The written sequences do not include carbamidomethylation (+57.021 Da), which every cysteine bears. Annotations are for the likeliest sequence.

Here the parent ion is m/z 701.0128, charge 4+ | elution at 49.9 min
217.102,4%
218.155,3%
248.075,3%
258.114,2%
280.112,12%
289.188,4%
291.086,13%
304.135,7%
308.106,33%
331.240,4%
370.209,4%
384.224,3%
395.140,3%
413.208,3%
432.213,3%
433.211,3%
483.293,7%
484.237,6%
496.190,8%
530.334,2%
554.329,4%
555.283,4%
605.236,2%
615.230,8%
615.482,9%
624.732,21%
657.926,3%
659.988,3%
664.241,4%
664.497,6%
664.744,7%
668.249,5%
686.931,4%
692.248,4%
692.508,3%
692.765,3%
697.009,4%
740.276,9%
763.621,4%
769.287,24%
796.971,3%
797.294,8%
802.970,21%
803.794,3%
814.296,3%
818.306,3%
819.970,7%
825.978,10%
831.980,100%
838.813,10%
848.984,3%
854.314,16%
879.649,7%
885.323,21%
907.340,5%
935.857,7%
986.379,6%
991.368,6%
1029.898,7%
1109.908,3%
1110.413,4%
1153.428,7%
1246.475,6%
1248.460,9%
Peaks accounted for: 668.249 y6 | 797.294 y7 | 854.314 y8 | 991.368 y9 | 1248.460 y11 | 624.732 y11++ | 838.813 y15++ | 907.340 y16++ | 605.236 y16+++ | 935.857 y17++ | 986.379 y18++ | 657.926 y18+++ | 1029.898 y19++ | 686.931 y19+++ | 1109.908 y20++ | 740.276 y20+++ | 1153.428 y21++ | 769.287 y21+++ | 802.970 y22+++ | 831.980 y23+++ | 885.323 y24+++ | 664.241 y24++++ | 308.106 b2 | 395.140 b3 | 496.190 b4 | 280.112 a2 | 664.497 y24++++ isotope | 664.744 y24++++ 2nd isotope | 1110.413 y20++ isotope
Leading candidate: FCSTSCSTGHANNEPCHGEGSCGCK
Assignment confidence: almost certain, 99%
PTMs: only the fixed ones; Elemental formula: C106H161N37O43S5; Precursor mass error: +2.4 ppm; Explained intensity: 70%; Bonds covered: 15 of 24; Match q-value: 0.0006; Peptide ends: one end was not made by the enzyme; Order taken from the database: A11-E14, P15-C16, G20-K25

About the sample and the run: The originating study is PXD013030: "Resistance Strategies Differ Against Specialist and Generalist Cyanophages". Sample conditions: organism: Synechococcus; treatment: cyanophage infection. Proteolysis was carried out with trypsin. Data were collected with HCD fragmentation on Q Exactive.